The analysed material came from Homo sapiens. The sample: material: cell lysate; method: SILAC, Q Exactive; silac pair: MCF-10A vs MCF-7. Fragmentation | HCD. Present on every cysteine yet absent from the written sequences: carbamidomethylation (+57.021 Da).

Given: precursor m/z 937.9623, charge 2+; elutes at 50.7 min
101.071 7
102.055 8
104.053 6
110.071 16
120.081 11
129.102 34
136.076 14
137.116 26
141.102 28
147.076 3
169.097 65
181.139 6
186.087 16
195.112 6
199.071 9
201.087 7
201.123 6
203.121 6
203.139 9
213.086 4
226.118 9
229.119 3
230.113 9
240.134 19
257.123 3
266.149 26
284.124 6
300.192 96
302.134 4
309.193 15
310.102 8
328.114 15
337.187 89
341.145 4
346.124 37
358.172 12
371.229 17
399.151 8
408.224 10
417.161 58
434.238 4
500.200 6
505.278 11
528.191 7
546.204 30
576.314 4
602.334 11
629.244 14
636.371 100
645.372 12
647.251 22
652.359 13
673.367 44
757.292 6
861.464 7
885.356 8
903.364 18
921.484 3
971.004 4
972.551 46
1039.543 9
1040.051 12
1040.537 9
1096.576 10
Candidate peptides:
#1 [+42.0106]-SSEAETQQPPAAPPAAPAL 99%
Chemical formula: C81H127N21O30; Precursor error: +2.3 ppm; Bond coverage: 9 of 18; Source protein: Y-box-binding protein 1 (YBX1, P67809); Precursor neutral mass: 1873.910 Da
Explained peaks:
| m/z | ion |
|---|---|
| 636.37 | y(7) |
| 300.19 | y(3) |
| 337.19 | int PPAA |
| 169.10 | int PA |
| 417.16 | b(4) |
| 972.55 | y(11) |
| 346.12 | b(3) |
| 546.20 | b(5) |
| 141.10 | int PA-CO |
| 266.15 | int PPA |
| 647.25 | b(6) |
| 240.13 | int PAA |
| 903.36 | b(8) |
| 371.23 | y(4) |
| 328.11 | b(3)-H2O |
| 629.24 | b(6)-H2O |
| 358.17 | int TQQ |
| 505.28 | int PAAPPA |
| 408.22 | int PAAPA |
| 230.11 | int TQ |
| 203.14 | y(2) |
| 226.12 | int QP |
| 199.07 | b(2)-H2O |
| 885.36 | b(8)-H2O |
| 102.06 | a(1) |
| 399.15 | b(4)-H2O |
| 201.09 | int EA |
| 101.07 | imm Q |
| 528.19 | b(5)-H2O |
| 195.11 | int PP |
| 284.12 | int AET-H2O |
| 434.24 | int PPAAP |
| 302.13 | int AET |
| 257.12 | int QQ |